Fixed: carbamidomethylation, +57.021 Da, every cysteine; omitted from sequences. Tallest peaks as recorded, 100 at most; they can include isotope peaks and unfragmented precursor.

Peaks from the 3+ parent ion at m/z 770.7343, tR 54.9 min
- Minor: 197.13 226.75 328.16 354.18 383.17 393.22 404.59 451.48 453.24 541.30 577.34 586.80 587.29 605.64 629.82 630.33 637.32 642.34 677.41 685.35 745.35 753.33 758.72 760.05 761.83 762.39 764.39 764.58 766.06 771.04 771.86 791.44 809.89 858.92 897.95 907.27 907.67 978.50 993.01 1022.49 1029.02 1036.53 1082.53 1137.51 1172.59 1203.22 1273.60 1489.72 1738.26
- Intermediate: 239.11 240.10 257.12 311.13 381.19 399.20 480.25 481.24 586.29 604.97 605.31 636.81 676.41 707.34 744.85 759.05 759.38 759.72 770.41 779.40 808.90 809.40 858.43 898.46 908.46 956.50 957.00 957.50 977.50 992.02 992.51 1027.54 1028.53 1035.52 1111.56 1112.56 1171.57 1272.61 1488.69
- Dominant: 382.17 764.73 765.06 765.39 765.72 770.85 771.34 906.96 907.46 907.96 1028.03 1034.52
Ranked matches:
1) QQAAVPVKSETHGGEDVAIFAR, probability 0.99
Modifications: none | Molecular formula: C100H160N30O33 | Calculated monoisotopic mass: 2309.1764 Da | Error: +2.0 ppm | Matched intensity: 76% | Backbone bonds with an ion: 15 of 21 | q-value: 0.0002 | Protein match: Alkaline phosphatase (Akp3, F8VQM0) | Location: 439-460
Matched peaks: 197.13 internal-VP, 239.11 b2-H2O, 240.10 b2-NH3, 257.12 b2, 311.13 b3-NH3, 328.16 b3, 381.19 b4-H2O, 382.17 b4-NH3, 383.17 b4-NH3 isotope, 393.22 y3, 399.20 b4, 480.25 b5-H2O, 481.24 b5-NH3, 541.30 internal-PVKSE, 577.34 y5, 586.29 y11++, 586.80 y11++ isotope, 587.29 y11++ 2nd isotope, 629.82 b12-H2O++, 630.33 b12-H2O++ isotope, 636.81 y12++, 637.32 y12++ isotope, 676.41 y6, 685.35 y20+++, 744.85 y14++, 745.35 y14++ isotope, 764.73 prec-H2O+++, 765.06 prec-NH3+++, 765.39 prec-NH3+++ isotope, 765.72 prec-NH3+++ 2nd isotope, 766.06 prec-NH3+++ 3rd isotope, 791.44 y7, 808.90 y15++, 809.40 y15++ isotope, 858.43 y16++, 858.92 b17-NH3++, 897.95 y17-H2O++, 898.46 y17-NH3++, 906.96 y17++, 907.46 y17++ isotope, 907.96 y17++ 2nd isotope, 908.46 y17++ 3rd isotope, 956.50 y18++, 957.00 y18++ isotope, 957.50 y18++ 2nd isotope, 977.50 y9, 978.50 y9 isotope, 992.02 y19++, 1027.54 y20++, 1028.03 y20++ isotope, 1028.53 y20++ 2nd isotope, 1034.52 y10, 1171.57 y11, 1272.61 y12, 1488.69 y14

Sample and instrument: Experimental condition: strain: C57BL/6J; material: feces; treatment: 20% casein protein diet. Digest: trypsin. Recorded with HCD fragmentation (instrument: Q Exactive HF).